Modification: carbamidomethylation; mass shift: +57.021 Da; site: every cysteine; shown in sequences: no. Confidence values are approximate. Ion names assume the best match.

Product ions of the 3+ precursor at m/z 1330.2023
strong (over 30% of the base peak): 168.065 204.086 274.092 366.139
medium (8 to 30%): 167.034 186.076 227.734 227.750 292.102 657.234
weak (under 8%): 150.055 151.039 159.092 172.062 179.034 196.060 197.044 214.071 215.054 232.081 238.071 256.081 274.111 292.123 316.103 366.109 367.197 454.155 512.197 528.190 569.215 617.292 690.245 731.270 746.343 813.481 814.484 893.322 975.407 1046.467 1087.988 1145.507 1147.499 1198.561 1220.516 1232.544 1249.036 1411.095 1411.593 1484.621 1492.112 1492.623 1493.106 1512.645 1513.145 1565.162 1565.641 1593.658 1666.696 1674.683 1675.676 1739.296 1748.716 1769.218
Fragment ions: 159.092 [immonium W] | 168.065 [oxonium HexNAc-2H2O] | 186.076 [oxonium HexNAc-H2O] | 204.086 [oxonium HexNAc] | 274.092 [oxonium NeuAc-H2O] | 292.102 [oxonium NeuAc] | 366.139 [oxonium HexHexNAc] | 367.197 [y3] | 512.197 [oxonium HexHexNAcFuc] | 528.190 [oxonium Hex2HexNAc] | 617.292 [y5] | 657.234 [oxonium HexHexNAcNeuAc] | 746.343 [y6] | 975.407 [y8] | 1145.507 [y10] | 1147.499 [Y1^2+] | 1220.516 [Y1+Fuc^2+] | 1232.544 [y11] | 1249.036 [Y2^2+] | 1411.095 [Y4^2+] | 1411.593 [Y4^2+ isotope] | 1492.112 [Y5^2+] | 1492.623 [Y5^2+ isotope]
Leading candidate: LDWLGN(HexNAc4Hex4Fuc1NeuAc1)CSGLNDESYGYK
Assignment confidence: good
Other candidates: n/a
Mods: an N-glycan of composition HexNAc4Hex4Fuc1NeuAc1 on N6; Calculated mass: 3987.5872 Da; Precursor mass error: -0.5 ppm; Explained intensity: 68%; Observed mass: 3987.585 Da

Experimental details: Digestion protease: trypsin. The fragments were produced by HCD.